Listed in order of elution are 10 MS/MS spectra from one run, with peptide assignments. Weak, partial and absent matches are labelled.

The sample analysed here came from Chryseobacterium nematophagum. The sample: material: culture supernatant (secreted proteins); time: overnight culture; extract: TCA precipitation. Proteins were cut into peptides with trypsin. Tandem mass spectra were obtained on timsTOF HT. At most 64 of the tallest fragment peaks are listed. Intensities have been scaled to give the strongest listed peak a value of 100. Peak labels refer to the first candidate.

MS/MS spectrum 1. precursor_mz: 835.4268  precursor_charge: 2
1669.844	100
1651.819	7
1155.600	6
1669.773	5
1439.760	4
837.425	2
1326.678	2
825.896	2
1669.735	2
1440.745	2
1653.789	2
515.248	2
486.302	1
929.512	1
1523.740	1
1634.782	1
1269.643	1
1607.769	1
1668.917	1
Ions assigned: 486.302 is y4, 515.248 is b5, 929.512 is y8, 1155.600 is y10, 1269.643 is y11, 1326.678 is y12, 1439.760 is y13, 1523.740 is b14, 1669.844 is parent
Call: TQ(+0.98)IGNPEGEEKPNKK (fairly confident)

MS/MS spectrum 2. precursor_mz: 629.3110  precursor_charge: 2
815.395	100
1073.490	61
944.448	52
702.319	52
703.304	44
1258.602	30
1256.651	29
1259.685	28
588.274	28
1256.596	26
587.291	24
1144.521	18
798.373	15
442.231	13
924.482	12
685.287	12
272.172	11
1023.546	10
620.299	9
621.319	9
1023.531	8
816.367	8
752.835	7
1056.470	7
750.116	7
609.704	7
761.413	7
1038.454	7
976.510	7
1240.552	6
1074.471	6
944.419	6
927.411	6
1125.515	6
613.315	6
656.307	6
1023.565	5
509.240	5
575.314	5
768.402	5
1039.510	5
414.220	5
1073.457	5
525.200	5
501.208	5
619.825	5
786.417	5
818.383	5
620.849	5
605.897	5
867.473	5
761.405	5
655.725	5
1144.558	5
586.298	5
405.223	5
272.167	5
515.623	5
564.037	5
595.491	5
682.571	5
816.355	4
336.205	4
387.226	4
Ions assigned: 272.172 is y2, 587.291 is y5, 620.299 is parent-H2O^2, 685.287 is y6-NH3, 702.319 is y6, 798.373 is y7-NH3, 815.395 is y7, 927.411 is y8-NH3, 944.448 is y8, 1056.470 is y9-NH3, 1073.490 is y9, 1144.521 is y10
Call: IAEQ(+0.98)LDSNNPR (leaning); or IAEQLDSN(+0.98)NPR (doubtful); or IAEQLDSNN(+0.98)PR (doubtful)
The site of the modification is ambiguous.

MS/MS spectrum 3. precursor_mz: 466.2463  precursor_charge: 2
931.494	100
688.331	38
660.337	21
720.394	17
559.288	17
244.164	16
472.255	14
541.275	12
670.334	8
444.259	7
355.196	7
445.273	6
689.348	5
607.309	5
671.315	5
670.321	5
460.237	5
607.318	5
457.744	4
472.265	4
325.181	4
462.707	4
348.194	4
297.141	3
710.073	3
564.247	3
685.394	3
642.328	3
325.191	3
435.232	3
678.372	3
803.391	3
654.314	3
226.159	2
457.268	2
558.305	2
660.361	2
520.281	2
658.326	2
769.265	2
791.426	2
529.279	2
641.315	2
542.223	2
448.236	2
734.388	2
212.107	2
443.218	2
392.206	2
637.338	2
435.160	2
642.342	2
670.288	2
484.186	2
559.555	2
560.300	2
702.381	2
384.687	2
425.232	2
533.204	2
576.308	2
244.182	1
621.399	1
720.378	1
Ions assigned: 212.107 is b2, 244.164 is y2, 325.191 is b3, 348.194 is internal LFS, 355.196 is y3-H2O, 443.218 is y4-NH3, 444.259 is a4, 460.237 is y4, 472.255 is b4, 541.275 is b5-H2O, 559.288 is b5, 607.309 is y5, 660.337 is a6, 670.321 is b6-H2O, 688.331 is b6, 702.381 is y6-H2O, 720.394 is y6, 931.494 is parent
Call: QT(-18.01)LFSEPK (fairly confident)

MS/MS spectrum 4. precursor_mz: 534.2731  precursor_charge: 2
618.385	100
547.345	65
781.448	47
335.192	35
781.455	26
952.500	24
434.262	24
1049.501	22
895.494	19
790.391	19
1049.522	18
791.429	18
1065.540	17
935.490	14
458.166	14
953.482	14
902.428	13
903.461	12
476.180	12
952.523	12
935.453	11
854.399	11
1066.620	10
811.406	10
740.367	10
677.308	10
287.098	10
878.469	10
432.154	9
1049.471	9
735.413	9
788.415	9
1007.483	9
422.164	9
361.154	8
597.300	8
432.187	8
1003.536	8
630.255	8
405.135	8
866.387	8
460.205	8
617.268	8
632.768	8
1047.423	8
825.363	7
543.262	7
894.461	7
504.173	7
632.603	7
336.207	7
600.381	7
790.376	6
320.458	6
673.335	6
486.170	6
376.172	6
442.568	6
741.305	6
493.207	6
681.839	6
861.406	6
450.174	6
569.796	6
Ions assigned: 287.098 is b3, 335.192 is y3, 432.154 is b4-H2O, 434.262 is y4, 504.173 is b5-NH3, 547.345 is y5, 600.381 is y6-H2O, 618.385 is y6, 781.448 is y7, 878.469 is y8-NH3, 895.494 is y8, 935.490 is y9-NH3, 952.500 is y9
Call: N(+0.98)GNYALVSTK (fairly confident); or NGN(+0.98)YALVSTK (doubtful)
The site of the modification is ambiguous.

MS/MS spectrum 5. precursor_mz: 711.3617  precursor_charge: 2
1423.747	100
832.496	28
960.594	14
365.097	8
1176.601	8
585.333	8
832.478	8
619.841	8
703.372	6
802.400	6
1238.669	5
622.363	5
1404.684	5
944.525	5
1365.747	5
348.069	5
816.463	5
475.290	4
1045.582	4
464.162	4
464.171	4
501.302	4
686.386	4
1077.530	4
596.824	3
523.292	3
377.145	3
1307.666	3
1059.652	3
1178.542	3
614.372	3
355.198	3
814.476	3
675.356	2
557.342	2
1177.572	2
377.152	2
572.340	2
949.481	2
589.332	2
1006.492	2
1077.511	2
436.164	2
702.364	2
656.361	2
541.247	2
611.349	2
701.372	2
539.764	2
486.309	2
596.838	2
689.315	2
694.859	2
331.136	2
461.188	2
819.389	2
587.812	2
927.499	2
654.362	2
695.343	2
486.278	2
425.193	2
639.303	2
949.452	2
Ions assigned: 355.198 is y3-H2O, 377.145 is b3, 501.302 is y4, 523.292 is y9^2, 572.340 is y5, 587.812 is y10-H2O^2, 596.824 is y10^2, 816.463 is y7, 927.499 is y8-NH3, 944.525 is y8, 1178.542 is b10, 1307.666 is y11
Call: NN(+0.98)FTQMIAKEPK (leaning); or N(+0.98)NFTQMIAKEPK (doubtful)
The site of the modification is ambiguous.

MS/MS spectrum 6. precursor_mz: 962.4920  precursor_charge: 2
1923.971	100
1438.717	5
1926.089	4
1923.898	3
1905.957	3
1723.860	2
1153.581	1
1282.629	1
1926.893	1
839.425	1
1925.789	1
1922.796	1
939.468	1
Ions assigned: 839.425 is y7, 1153.581 is y10, 1282.629 is y11, 1438.717 is y13, 1723.860 is y16, 1923.971 is parent
Call: SIGLN(+0.98)GVEGEKGYTTLER (fairly confident)

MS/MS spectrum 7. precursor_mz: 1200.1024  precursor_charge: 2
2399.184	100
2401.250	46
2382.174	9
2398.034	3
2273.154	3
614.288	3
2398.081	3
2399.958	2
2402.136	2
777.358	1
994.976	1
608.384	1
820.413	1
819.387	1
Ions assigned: 608.384 is b6-H2O, 614.288 is y6, 777.358 is y7, 2399.184 is parent
Call: LAQVLTN(+0.98)NPDTNINIYGHTDGK (doubtful); or LAQVLTNNPDTN(+0.98)INIYGHTDGK (doubtful); or LAQVLTNNPDTNIN(+0.98)IYGHTDGK (doubtful); or LAQVLTNNPDTNINIYGHTDGK with an M+1 precursor (doubtful)

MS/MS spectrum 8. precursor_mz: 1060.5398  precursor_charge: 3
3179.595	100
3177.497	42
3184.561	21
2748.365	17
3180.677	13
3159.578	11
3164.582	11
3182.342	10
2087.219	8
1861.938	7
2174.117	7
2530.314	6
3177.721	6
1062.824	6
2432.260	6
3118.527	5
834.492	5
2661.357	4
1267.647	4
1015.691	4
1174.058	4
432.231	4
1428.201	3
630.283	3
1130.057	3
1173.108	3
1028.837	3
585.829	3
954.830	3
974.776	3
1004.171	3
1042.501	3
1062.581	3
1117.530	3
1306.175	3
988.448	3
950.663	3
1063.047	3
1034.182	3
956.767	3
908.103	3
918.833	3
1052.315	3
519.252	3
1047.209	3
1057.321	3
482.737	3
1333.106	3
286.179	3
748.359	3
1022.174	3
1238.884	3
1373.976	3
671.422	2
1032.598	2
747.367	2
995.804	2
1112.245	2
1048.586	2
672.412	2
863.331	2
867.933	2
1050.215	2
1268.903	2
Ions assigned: 432.231 is b4, 519.252 is b5, 630.283 is b6-NH3, 671.422 is y6, 748.359 is b7, 834.492 is y7, 1117.530 is b11-NH3, 1173.108 is y21^2, 1861.938 is y16, 2432.260 is y22, 2661.357 is y24, 2748.365 is y25, 3179.595 is parent
Call: GNFLSQTSGIEAIKEN(+0.98)DSENPIYLVNLGR (tentative); or GNFLSQTSGIEAIKENDSEN(+0.98)PIYLVNLGR (doubtful)
The site of the modification is ambiguous.

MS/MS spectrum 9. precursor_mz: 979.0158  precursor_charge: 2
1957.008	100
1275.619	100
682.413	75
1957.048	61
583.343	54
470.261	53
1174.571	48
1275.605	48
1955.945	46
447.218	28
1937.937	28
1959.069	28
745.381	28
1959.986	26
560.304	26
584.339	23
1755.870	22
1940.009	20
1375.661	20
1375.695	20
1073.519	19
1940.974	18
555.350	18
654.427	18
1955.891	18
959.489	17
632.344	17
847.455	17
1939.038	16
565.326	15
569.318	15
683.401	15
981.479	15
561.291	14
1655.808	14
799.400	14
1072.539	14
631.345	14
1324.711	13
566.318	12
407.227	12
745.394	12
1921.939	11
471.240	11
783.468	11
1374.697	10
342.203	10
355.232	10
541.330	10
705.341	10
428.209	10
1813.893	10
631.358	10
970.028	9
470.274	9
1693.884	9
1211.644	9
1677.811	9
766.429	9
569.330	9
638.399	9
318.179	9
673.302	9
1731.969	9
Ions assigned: 318.179 is y3, 342.203 is b3, 355.232 is internal LLQ, 447.218 is y4, 470.261 is b4, 471.240 is y9-H2O^2, 555.350 is a5, 560.304 is y5, 565.326 is b5-H2O, 566.318 is b5-NH3, 583.343 is b5, 631.345 is y6, 682.413 is b6, 745.381 is y7, 766.429 is b7-NH3, 783.468 is b7, 799.400 is y15-H2O^2, 959.489 is y9, 970.028 is parent-H2O^2, 1073.519 is y10, 1174.571 is y11, 1275.619 is y12, 1374.697 is y13
Call: DLLQLVTTNN(+0.98)VNALENGK (fairly confident); or DLLQLVTTN(+0.98)NVNALENGK (doubtful)
The site of the modification is ambiguous.

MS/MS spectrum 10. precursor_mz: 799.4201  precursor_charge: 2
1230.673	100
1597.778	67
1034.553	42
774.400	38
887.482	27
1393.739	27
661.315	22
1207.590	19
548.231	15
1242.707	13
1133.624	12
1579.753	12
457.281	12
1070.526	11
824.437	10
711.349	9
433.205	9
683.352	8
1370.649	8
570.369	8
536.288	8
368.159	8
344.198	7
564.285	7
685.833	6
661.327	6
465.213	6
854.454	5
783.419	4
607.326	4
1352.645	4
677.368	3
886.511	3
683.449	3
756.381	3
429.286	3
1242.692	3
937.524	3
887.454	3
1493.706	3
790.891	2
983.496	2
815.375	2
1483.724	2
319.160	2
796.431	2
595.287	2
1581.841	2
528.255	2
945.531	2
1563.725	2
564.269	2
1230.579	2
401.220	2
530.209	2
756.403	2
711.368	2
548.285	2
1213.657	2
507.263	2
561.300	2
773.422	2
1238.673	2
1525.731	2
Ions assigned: 319.160 is y3, 344.198 is internal PVF, 368.159 is b3, 433.205 is y4, 457.281 is internal PVFI, 465.213 is b4, 507.263 is internal YPVF, 536.288 is a5, 548.231 is y5, 564.285 is b5, 570.369 is internal PVFII, 607.326 is y11-NH3^2, 661.315 is y6, 683.352 is a6, 683.449 is internal PVFIIL, 711.349 is b6, 756.381 is y7-H2O, 774.400 is y7, 824.437 is b7, 887.482 is y8, 937.524 is b8, 1034.553 is y9, 1133.624 is y10, 1213.657 is y11-NH3, 1230.673 is y11, 1393.739 is y12
Call: FGYPVFIILDNN(+0.98)GK (fairly confident)